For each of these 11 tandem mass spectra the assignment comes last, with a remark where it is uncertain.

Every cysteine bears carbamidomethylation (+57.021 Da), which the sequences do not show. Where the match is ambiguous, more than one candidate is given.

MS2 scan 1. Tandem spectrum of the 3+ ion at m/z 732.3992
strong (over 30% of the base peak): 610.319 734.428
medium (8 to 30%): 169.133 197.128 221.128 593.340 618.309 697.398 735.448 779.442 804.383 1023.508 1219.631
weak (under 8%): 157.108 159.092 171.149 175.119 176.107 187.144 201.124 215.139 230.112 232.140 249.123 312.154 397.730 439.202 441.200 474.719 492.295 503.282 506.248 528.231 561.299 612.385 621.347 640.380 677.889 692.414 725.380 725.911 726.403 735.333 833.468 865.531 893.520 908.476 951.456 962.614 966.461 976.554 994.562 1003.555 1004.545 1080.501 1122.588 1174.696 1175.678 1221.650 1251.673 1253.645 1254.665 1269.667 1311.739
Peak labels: y1 +R = 175.119 | y2 +G = 232.140 | y4 +FI = 492.295 | y5 +T = 593.340 | y6 +V = 692.414 | y7 +S = 779.442 | y8 +E = 908.476 | y9 +D = 1023.508 | y10 +V = 1122.588 | y11 +P = 1219.631 | y11^2+ = 610.319 | b8 = 976.554 | y1-H2O = 157.108 | y13-H2O^2+ = 725.380 | prec-H2O^3+ = 726.403 | PVD internal = 312.154 | PVDE internal = 441.200 | PVDES internal = 528.231
First choice: (+42.01)-HIPIPKFTPVDESVTFIGR (prob. 0.99)

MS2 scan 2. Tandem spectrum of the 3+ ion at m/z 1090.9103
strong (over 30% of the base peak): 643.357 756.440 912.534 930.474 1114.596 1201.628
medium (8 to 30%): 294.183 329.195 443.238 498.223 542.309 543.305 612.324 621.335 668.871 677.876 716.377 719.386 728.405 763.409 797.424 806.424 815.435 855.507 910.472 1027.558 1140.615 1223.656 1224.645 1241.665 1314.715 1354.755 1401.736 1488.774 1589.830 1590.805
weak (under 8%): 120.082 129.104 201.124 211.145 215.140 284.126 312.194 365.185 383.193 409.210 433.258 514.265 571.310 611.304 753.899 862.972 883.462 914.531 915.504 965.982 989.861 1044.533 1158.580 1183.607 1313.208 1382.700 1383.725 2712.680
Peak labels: y3 +GPR = 329.195 | y4 +N = 443.238 | y5 +V = 542.309 | y6 +T = 643.357 | y7 +L = 756.440 | y8 +V = 855.507 | y9 +G = 912.534 | y10 +D = 1027.558 | y11 +S = 1114.596 | y12 +S = 1201.628 | y13 +L = 1314.715 | y14 +S = 1401.736 | y15 +S = 1488.774 | y16 +T = 1589.830 | b11^2+ = 677.876 | y12-H2O = 1183.607 | y14-H2O = 1383.725 | b11-H2O^2+ = 668.871 | SL internal = 201.124 | IP internal = 211.145 | LT internal = 215.140 | PAD internal = 284.126 | PLT-H2O internal = 294.183 | PLT internal = 312.194 | PADV internal = 383.193 | YRI internal = 433.258 | PADVD internal = 498.223
First choice: (+43.01)-RKYRIPADVDPLTITSSLSSDGVLTVNGPR (prob. 0.90)

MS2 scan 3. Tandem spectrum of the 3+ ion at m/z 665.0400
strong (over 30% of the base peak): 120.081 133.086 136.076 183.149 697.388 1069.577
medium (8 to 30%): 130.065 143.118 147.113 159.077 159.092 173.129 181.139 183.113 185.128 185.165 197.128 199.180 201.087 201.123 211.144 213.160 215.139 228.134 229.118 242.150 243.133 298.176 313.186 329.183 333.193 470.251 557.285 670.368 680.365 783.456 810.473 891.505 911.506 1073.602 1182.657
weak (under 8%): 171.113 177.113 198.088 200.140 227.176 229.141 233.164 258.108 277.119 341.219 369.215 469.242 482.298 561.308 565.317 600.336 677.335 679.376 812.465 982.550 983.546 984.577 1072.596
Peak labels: y1 +K = 147.113 | y2 +W = 333.193 | y3 +H = 470.251 | y4 +S = 557.285 | y5 +I = 670.368 | y6 +L = 783.456 | y7 +Q = 911.506 | y8 +A = 982.550 | y9 +S = 1069.577 | y10 +L = 1182.657 | y14^2+ = 812.465 | y16^2+ +SA = 891.505 | b2 +PL = 211.144 | b3 +S = 298.176 | b4 +A = 369.215 | b5 +L = 482.298 | b7 +TN = 697.388 | b8 +I = 810.473 | b7-H2O = 679.376 | b7-NH3 = 680.365 | a2 = 183.149 | a4 = 341.219 | SA internal = 159.077 | LS-CO internal = 173.129 | LS-H2O internal = 183.113 | AL internal = 185.128 | LT-H2O internal = 197.128 | IL-CO internal = 199.180 | NI-CO internal = 200.140 | LS internal = 201.123 | LT internal = 215.139 | IL internal = 227.176 | NI internal = 228.134 | QL internal = 242.150 | AQL internal = 313.186 | LTN internal = 329.183 | W immonium = 159.092 | y8 M+1 = 983.546
First choice: PLSALTNILSAQLISHWK isolated at M+1 (prob. 0.90)

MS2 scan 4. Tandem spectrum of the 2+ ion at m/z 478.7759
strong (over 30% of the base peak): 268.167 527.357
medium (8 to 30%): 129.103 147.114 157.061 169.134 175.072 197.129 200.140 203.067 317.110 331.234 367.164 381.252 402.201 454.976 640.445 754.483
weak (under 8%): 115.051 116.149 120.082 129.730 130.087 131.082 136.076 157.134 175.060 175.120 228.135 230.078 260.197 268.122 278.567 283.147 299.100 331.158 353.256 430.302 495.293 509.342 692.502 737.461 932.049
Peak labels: y1 +K = 147.114 | y2 +I = 260.197 | y3 +A = 331.234 | y4 +V = 430.302 | y5 +P = 527.357 | y6 +L = 640.445 | y7 +N = 754.483 | b2 +SD = 203.067 | b3 +N = 317.110 | y1-H2O = 129.103 | y1-NH3 = 130.087 | y7-NH3 = 737.461 | b3-H2O = 299.100 | a2 = 175.072 | PV-CO internal = 169.134 | PV internal = 197.129 | NL-CO internal = 200.140 | NL internal = 228.135 | DN internal = 230.078 | PVA internal = 268.167 | LPVA internal = 381.252
First choice: SDNLPVAIK (prob. 0.99)

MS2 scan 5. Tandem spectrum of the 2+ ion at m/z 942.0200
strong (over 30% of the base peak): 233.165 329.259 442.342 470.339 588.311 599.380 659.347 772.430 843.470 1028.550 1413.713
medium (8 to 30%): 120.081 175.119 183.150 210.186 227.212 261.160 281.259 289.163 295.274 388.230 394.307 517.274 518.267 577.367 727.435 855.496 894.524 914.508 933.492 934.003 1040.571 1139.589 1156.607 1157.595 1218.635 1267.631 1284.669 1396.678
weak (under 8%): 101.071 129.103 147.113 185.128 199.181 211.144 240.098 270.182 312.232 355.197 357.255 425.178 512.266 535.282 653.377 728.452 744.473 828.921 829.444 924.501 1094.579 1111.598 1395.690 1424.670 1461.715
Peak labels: y4 = 517.274 | y5 +A = 588.311 | y6 +A = 659.347 | y7 +L = 772.430 | y8 +A = 843.470 | y9 +A = 914.508 | y11 +Q(+0.98)L = 1156.607 | y13 +QE = 1413.713 | b9 = 1040.571 | b10 +A = 1111.598 | y11-NH3 = 1139.589 | y12-H2O = 1267.631 | y13-H2O = 1395.690 | y13-NH3 = 1396.678 | b10-NH3 = 1094.579 | prec-NH3^2+ = 933.492 | Q immonium = 101.071
First choice: LRSLQEQ(+0.98)LAALAAELQQ (prob. 0.40); LRSLQ(+0.98)EQLAALAAELQQ (prob. 0.35); LR(+0.98)SLQEQLAALAAELQQ (prob. 0.15); other (prob. 0.10)
Too few site-determining ions to place the modification firmly.

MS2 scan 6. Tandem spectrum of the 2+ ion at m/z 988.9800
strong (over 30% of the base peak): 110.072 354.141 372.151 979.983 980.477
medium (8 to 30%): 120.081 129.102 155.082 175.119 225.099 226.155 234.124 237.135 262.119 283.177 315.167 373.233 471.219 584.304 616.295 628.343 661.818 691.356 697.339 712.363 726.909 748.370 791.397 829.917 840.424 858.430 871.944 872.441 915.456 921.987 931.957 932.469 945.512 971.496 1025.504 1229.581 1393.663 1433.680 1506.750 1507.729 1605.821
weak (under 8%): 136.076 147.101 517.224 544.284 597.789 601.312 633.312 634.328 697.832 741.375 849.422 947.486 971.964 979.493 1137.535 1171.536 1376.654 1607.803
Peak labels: y3 +HSE = 372.151 | y4 +V = 471.219 | y5 +L = 584.304 | y7 +GA = 712.363 | y9 +GA = 840.424 | y11 +GQ = 1025.504 | y13 +GF = 1229.581 | y14 +F = 1376.654 | y15 +G = 1433.680 | y17^2+ +PK = 829.917 | y18^2+ +G = 858.430 | y19^2+ +F = 931.957 | b2 +NF = 262.119 | b5 +GPK = 544.284 | b6 +G = 601.312 | b7 +F = 748.370 | b11 = 1137.535 | b12^2+ +G = 597.789 | b13^2+ +A = 633.312 | b14^2+ +G = 661.818 | b15 +A = 1393.663 | b15^2+ = 697.339 | b16 +L = 1506.750 | b17 +V = 1605.821 | b18^2+ +H = 871.944 | b19^2+ +S = 915.456 | y3-H2O = 354.141 | y18-H2O^2+ = 849.422 | a2 = 234.124 | prec-H2O^2+ = 979.983 | prec-NH3^2+ = 980.477 | GP internal = 155.082 | HS internal = 225.099 | PK internal = 226.155 | VH internal = 237.135 | GPK internal = 283.177 | H immonium = 110.072 | F immonium = 120.081 | b18^2+ M+1 = 872.441
First choice: NFGPKGFGFGQGAGALVHSE (prob. 0.99)

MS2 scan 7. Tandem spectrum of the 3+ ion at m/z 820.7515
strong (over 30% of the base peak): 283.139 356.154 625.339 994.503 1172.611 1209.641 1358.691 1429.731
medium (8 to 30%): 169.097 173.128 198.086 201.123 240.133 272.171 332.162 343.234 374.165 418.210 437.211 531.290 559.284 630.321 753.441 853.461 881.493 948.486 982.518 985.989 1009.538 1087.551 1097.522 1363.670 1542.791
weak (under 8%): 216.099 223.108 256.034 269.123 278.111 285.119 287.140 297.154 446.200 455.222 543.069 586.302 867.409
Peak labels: y2 +PR = 272.171 | y6 = 625.339 | y7 +K = 753.441 | y8 +Q = 881.493 | y9 +Q = 1009.538 | y10 +Y = 1172.611 | y11 +W = 1358.691 | y12 +A = 1429.731 | y13 +L = 1542.791 | b6 = 630.321 | AP internal = 169.097 | PGQ internal = 283.139 | QAP internal = 297.154
First choice: RASQ(+0.98)SVSSNLAWYQQKPGQAPR (prob. 0.90)

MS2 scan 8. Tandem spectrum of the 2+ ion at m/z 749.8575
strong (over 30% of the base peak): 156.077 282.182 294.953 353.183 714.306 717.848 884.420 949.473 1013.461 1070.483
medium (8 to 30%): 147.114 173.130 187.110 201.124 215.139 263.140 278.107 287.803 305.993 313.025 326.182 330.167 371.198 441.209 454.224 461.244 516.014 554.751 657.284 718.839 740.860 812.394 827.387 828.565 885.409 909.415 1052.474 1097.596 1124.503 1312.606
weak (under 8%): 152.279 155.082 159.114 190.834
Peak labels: y1 +H = 156.077 | y3 +GL = 326.182 | y4 +D = 441.209 | y6 +TD = 657.284 | y7 +G = 714.306 | y8 +L = 827.387 | y9 +G = 884.420 | y10 +E = 1013.461 | y11 +G = 1070.483 | y13 +LE = 1312.606 | b2 +VS = 187.110 | y11-H2O = 1052.474 | b3-H2O = 282.182 | a2 = 159.114 | prec-H2O^2+ = 740.860 | SL-CO internal = 173.130 | SL internal = 201.124 | SLE internal = 330.167
First choice: VSLEGEGLGTDDGLH (prob. 0.99)

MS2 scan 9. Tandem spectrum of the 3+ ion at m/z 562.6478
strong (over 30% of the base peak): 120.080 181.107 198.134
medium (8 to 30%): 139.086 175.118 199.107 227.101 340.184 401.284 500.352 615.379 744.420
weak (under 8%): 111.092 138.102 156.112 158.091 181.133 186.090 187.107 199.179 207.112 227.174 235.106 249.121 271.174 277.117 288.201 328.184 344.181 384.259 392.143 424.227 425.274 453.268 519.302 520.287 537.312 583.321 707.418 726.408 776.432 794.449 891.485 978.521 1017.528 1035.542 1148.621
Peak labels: y1 +R = 175.118 | y2 +I = 288.201 | y3 +L = 401.284 | y4 +V = 500.352 | y5 +D = 615.379 | y6 +E = 744.420 | y7 +F = 891.485 | y8 +S = 978.521 | y9 +G = 1035.542 | y10 +L = 1148.621 | y1-NH3 = 158.091 | y2-NH3 = 271.174 | y3-NH3 = 384.259 | y6-H2O = 726.408 | y9-H2O = 1017.528 | b4-H2O = 520.287 | DVL internal = 328.184 | PEL internal = 340.184 | FED internal = 392.143 | PELL internal = 453.268 | F immonium = 120.080
First choice: (+42.01)-RPELLGSFEDVLIR (prob. 0.90)

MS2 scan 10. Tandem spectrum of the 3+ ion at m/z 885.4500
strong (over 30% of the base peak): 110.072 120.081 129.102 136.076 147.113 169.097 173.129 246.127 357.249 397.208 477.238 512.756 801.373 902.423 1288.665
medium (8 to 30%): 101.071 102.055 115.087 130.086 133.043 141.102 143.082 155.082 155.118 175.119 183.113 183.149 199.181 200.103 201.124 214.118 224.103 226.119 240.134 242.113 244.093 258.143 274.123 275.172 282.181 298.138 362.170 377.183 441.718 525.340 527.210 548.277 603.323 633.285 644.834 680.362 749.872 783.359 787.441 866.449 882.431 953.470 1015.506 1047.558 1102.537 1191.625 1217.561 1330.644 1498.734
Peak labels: y1 +R = 175.119 | y6 = 603.323 | y8 +AL = 787.441 | y10 +YP = 1047.558 | y13 +PGS = 1288.665 | y13^2+ = 644.834 | b10 = 783.359 | b11 +V = 882.431 | b12 +A = 953.470 | Q immonium = 101.071 | Y immonium = 136.076
First choice: ASGPSGSAPAVAAAAAQPGSYPALSAQAAR isolated at M+1 (prob. 0.90)

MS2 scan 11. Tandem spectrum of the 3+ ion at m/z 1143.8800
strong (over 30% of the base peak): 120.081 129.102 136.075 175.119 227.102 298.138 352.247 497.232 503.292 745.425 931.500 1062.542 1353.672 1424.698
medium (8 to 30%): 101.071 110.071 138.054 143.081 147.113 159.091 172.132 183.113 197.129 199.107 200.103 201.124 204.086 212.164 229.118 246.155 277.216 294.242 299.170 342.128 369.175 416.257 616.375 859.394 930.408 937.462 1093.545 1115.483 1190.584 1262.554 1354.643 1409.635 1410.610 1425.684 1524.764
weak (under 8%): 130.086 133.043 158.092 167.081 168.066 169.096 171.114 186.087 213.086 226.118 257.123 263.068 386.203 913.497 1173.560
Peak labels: y1 +R = 175.119 | y2 +A = 246.155 | y4 +AV = 416.257 | y5 +S = 503.292 | y6 +L = 616.375 | y7 +E = 745.425 | y8 +W = 931.500 | y9 +M = 1062.542 | y10 +Q = 1190.584 | y11 +Y = 1353.672 | y12 +A = 1424.698 | b9 = 859.394 | b10 +A = 930.408 | b12 +GQ = 1115.483 | b13 +F = 1262.554 | b14 +F = 1409.635 | y1-NH3 = 158.092 | y8-H2O = 913.497 | y10-NH3 = 1173.560 | AA internal = 143.081 | VA internal = 171.114 | LS-H2O internal = 183.113 | GQ internal = 186.087 | PE-CO internal = 199.107 | AQ internal = 200.103 | LS internal = 201.124 | PE internal = 227.102 | AGQ internal = 257.123 | PEA internal = 298.138 | AQV internal = 299.170 | PEAA internal = 369.175 | PEAAQ internal = 497.232 | Q immonium = 101.071 | F immonium = 120.081 | Y immonium = 136.075 | W immonium = 159.091
First choice: KLSGGDDDAAGQFFPEAAQVAYQMWELSAVAR isolated at M+1 (prob. 0.90)

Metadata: Source organism: Homo sapiens. How were the ions fragmented? By HCD.